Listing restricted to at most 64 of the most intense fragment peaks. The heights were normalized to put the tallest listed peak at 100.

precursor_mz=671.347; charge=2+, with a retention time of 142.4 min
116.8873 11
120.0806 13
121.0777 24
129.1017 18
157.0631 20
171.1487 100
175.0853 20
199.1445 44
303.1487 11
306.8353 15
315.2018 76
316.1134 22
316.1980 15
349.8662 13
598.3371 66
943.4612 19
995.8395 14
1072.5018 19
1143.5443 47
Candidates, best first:
- VVAEDMVPWPAK (90%)
Formula: C62H96N14O17S | Cleavages seen: 5 of 11 | Protein match: UTP--glucose-1-phosphate uridylyltransferase (LOC112288713, A9S087) | Protein positions: 177-188 | Species: Physcomitrium patens
Peak annotations:
116.8873 11 unknown
120.0806 13 unknown
121.0777 24 unknown
129.1017 18 y1-H2O+
157.0631 20 unknown
171.1487 100 a2+
175.0853 20 unknown
199.1445 44 b2+
303.1487 11 unknown
306.8353 15 unknown
315.2018 76 y3+
316.1134 22 internal AED
316.1980 15 unknown
349.8662 13 unknown
598.3371 66 y5+
943.4612 19 y8+
995.8395 14 unknown
1072.5018 19 y9+
1143.5443 47 y10+

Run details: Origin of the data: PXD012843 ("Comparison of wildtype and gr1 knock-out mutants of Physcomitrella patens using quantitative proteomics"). The sample originates from Physcomitrium patens. Sample conditions: material: protonema; treatment: low light; mixed genotypes: wild type background (plastid roGFP2 sensor line) and gr1 knockout. Digestion protease: trypsin. Spectra were recorded on Q Exactive using HCD fragmentation.